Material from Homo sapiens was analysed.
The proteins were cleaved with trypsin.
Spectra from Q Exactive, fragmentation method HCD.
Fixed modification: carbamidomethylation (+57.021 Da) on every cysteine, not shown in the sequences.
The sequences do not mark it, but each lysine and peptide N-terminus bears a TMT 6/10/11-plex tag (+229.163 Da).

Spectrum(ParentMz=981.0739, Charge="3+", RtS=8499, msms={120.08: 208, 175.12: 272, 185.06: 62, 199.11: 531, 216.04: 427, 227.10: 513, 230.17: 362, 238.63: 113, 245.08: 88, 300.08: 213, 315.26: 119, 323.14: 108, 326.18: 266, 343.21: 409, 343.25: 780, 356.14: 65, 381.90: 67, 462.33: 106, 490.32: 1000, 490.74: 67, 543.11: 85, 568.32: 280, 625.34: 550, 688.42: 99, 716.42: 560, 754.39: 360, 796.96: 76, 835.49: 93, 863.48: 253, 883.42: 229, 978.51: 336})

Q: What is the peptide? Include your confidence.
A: LFPEFDDS(+79.97)DY(+79.97)DEVPEEGPGAPAR (0.99)

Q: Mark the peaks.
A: 175.12 = y1; 343.21 = y3; 568.32 = y6; 625.34 = y7; 754.39 = y8; 883.42 = y9; 490.74 = y10^2+; 343.25 = b1; 490.32 = b2; 716.42 = b4; 863.48 = b5; 978.51 = b6; 326.18 = y3-17; 315.26 = a1; 462.33 = a2; 688.42 = a4; 835.49 = a5; 199.11 = internal PE-28; 227.10 = internal PE; 245.08 = internal DE; 356.14 = internal PEE; 120.08 = imm F; 216.04 = imm Y(ph); 230.17 = cleaved tag